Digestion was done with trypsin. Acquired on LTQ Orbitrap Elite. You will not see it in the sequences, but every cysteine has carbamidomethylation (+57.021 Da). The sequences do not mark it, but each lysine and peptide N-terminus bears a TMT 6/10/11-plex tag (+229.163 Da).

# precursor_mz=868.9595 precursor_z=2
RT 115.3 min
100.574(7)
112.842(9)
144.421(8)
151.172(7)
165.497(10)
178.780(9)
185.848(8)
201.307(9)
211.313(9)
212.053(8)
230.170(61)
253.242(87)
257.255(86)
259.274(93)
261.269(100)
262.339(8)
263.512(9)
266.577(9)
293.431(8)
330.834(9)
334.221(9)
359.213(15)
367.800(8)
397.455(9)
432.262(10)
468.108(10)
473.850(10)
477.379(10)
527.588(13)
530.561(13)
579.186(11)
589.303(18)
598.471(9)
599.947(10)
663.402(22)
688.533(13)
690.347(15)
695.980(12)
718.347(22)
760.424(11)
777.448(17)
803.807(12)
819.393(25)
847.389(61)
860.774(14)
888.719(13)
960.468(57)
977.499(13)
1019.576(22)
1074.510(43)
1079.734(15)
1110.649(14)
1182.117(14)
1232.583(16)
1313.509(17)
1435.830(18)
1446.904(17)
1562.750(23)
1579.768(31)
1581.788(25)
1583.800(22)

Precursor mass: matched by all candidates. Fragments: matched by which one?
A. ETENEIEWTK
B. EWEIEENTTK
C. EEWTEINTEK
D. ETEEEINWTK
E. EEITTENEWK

Answer: D
In terms of matched b and y ions, the counts are 4 for A, 1 for B, 2 for C, 9 for D and 1 for E.

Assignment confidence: firm
Annotation: [(230.170, "intact tag"), (359.213, "b1"), (432.262, "a2"), (589.303, "b3"), (663.402, "y3"), (690.347, "a4"), (718.347, "b4"), (760.424, "y4-NH3"), (777.448, "y4"), (819.393, "a5"), (847.389, "b5"), (960.468, "b6"), (1019.576, "y6"), (1074.510, "b7")]